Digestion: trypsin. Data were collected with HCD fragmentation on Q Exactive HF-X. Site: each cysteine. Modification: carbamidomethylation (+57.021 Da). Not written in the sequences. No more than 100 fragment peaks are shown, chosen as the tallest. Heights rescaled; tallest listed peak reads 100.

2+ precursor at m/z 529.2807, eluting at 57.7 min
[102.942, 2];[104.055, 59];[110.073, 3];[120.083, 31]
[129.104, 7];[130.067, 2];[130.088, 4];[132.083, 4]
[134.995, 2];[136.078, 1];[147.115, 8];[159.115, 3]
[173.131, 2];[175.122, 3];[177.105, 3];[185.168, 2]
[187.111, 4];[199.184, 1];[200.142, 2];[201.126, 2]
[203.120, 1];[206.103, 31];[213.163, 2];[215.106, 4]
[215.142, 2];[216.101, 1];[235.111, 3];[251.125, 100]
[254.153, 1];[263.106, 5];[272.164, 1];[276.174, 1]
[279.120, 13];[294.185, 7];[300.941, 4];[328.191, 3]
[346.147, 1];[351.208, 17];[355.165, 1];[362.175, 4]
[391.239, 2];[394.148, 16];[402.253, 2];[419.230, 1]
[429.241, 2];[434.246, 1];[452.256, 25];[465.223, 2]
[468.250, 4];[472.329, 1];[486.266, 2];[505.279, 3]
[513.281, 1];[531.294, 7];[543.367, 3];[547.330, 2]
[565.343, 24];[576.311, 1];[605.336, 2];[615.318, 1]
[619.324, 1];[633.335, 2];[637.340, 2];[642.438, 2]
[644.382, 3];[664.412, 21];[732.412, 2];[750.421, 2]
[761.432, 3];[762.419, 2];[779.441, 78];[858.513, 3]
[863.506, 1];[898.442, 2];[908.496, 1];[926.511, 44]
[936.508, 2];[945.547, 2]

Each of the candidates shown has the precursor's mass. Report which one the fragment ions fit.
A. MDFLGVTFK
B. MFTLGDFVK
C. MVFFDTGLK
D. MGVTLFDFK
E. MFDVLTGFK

Best fit: E

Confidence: very high, 99%
Identified fragments: 104.055 [imm. M]; 120.083 [imm. F]; 129.104 [y1-H2O]; 130.088 [y1-NH3]; 147.115 [y1]; 185.168 [int(VL-CO)]; 187.111 [int(DV-CO)]; 213.163 [int(VL)]; 215.106 [int(DV)]; 215.142 [int(LT)]; 235.111 [int(FD-CO)]; 251.125 [a2]; 254.153 [int(LTG-H2O)]; 263.106 [int(FD)]; 272.164 [int(LTG)]; 276.174 [y2-H2O]; 279.120 [b2]; 294.185 [y2]; 328.191 [int(DVL)]; 351.208 [y3]; 362.175 [int(FDV)]; 394.148 [b3]; 429.241 [int(DVLT)]; 434.246 [y4-H2O]; 452.256 [y4]; 547.330 [y5-H2O]; 565.343 [y5]; 664.412 [y6]; 761.432 [y7-H2O]; 762.419 [y7-NH3]; 779.441 [y7]; 908.496 [y8-H2O]; 926.511 [y8]